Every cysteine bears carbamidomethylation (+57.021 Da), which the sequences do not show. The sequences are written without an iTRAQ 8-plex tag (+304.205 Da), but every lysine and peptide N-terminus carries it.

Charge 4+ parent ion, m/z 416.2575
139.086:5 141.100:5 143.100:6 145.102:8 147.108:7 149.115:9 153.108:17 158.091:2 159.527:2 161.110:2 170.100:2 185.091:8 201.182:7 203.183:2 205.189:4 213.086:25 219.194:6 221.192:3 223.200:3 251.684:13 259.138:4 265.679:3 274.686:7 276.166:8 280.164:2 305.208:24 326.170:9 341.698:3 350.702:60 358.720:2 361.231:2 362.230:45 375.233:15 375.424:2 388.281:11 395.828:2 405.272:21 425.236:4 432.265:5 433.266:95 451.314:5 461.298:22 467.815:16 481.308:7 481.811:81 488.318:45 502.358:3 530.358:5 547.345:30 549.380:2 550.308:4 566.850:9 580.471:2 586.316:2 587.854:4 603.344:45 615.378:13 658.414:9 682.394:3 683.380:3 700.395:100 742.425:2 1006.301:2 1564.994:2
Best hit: GAPKPDLVTR
Match confidence: confident, 99%
Mods: only the fixed ones
Formula: C60[13C]14H128N20[15N]2O20
Monoisotopic mass: 1661.0086 Da
Residues whose order the peaks leave open: T9-R10
Fragment ions: y6 = 700.395, b2 = 433.266, b4^2 = 481.811, y6^2 = 350.702, y4 = 488.318, b1 = 362.230, y5 = 603.344, int(PD) = 213.086, whole tag = 305.208, a2 = 405.272, y3 = 375.233, y8^2 = 615.378, int(PDL) = 326.170, y7^2 = 566.850, int(PD-CO) = 185.091, y2 = 276.166, int(PK) = 530.358, b6^2 = 587.854, y2-NH3 = 259.138, int(PDLV) = 425.236, y6-H2O^2 = 341.698, int(PK-CO) = 502.358, y5-NH3 = 586.316, y1-NH3 = 158.091

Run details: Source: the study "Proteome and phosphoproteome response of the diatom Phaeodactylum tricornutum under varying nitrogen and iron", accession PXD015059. The sample was obtained from Phaeodactylum tricornutum. Experimental condition: material: cells; fraction: fraction 4. Note that the instrument was LTQ Orbitrap Velos.